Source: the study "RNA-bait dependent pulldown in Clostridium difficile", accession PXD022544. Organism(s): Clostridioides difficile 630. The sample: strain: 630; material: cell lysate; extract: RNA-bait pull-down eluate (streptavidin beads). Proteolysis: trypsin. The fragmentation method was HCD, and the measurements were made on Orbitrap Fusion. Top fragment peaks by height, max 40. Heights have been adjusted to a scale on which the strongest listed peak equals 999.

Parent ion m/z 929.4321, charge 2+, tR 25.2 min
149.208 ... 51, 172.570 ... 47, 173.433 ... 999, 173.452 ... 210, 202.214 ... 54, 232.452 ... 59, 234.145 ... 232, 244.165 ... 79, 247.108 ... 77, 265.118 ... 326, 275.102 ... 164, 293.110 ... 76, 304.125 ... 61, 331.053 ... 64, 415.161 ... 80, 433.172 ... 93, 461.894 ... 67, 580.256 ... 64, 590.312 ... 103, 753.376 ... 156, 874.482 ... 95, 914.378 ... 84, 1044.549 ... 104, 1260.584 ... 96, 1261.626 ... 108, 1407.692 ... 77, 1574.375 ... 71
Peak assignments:
234.15 y2 +SK
590.31 y5 +ENI
753.38 y6 +Y
1044.55 y8 +YK
1407.69 y11 +FSE
293.11 b2 +EY
275.10 b2-H2O
433.17 b4-H2O
265.12 a2
Best hit: EYGTFSEYKYENISK
Chance of being right: 0.90
Modifications: none; Molecular formula: C85H120N18O29; Theoretical neutral mass: 1856.8469 Da; Share of listed intensity explained: 36%; Bond coverage: 6 of 14; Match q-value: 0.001; Protein: Vitamin B12-dependent ribonucleotide reductase (CD630_12610, Q18BC3)